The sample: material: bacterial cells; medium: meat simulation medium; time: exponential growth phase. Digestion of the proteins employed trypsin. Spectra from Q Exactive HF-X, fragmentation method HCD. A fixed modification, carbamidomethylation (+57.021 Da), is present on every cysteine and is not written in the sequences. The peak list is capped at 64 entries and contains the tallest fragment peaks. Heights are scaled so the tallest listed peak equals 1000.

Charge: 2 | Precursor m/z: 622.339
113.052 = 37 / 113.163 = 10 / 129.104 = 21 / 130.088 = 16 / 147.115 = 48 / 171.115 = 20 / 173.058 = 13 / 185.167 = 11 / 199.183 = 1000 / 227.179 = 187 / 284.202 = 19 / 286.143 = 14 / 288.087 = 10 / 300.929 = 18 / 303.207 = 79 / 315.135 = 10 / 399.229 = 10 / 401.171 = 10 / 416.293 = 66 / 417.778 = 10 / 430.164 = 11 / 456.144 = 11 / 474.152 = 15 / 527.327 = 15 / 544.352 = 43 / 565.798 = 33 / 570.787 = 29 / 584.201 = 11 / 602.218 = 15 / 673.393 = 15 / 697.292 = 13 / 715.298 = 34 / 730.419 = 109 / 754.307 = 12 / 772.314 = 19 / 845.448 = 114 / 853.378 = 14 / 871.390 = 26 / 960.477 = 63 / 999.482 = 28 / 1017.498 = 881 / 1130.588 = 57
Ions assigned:
y1: 147.115
y3: 303.207
y4: 416.293
y5: 544.352
y6: 673.393
y7: 730.419
y8: 845.448
y9: 960.477
y10: 1017.498
y11: 1130.588
y11++: 565.798
b2: 227.179
b3: 284.202
b4: 399.229
y1-H2O: 129.104
y1-NH3: 130.088
y5-NH3: 527.327
y10-H2O: 999.482
a2: 199.183
internal-IG: 171.115
internal-GD: 173.058
internal-IGD: 286.143
internal-GDD: 288.087
internal-GEQ: 315.135
internal-IGDD: 401.171
internal-DGEQ: 430.164
Match: LIGDDGEQLGVK
Probability correct: 99%
Modified residues: none
Formula: C53H90N14O20
Calculated mass: 1242.6456 Da
Intensity explained: 91%
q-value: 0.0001
Neutral mass: 1242.663 Da
Order not shown by the fragments: G10-V11